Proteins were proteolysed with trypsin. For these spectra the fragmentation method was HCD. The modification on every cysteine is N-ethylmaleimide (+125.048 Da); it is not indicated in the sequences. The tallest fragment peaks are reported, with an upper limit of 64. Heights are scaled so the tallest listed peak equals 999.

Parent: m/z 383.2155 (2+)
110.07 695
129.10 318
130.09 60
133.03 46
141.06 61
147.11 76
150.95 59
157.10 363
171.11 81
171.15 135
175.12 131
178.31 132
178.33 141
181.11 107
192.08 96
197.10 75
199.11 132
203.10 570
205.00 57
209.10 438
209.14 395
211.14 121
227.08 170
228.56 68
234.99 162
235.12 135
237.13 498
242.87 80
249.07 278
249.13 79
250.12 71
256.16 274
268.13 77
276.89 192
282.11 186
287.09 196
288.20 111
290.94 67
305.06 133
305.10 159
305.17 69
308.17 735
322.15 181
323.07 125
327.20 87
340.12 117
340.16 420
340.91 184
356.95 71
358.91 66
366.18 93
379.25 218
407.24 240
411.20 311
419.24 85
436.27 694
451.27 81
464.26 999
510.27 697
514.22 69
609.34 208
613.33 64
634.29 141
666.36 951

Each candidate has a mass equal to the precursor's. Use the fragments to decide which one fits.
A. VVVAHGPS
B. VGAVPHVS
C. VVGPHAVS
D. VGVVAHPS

Option D. Matched b and y fragment ions: 2 for A, 5 for B, 3 for C and 9 for D.

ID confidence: 99%
Annotated peaks:
Imm-H	110.07
a2	129.10
b2	157.10
y4-18^2	197.10
y2	203.10
b3	256.16
y6^2	305.17
int VAH	308.17
y3-18	322.15
int GVVA	327.20
y3	340.16
int VVAH	407.24
y4	411.20
y5	510.27
y6	609.34
y7	666.36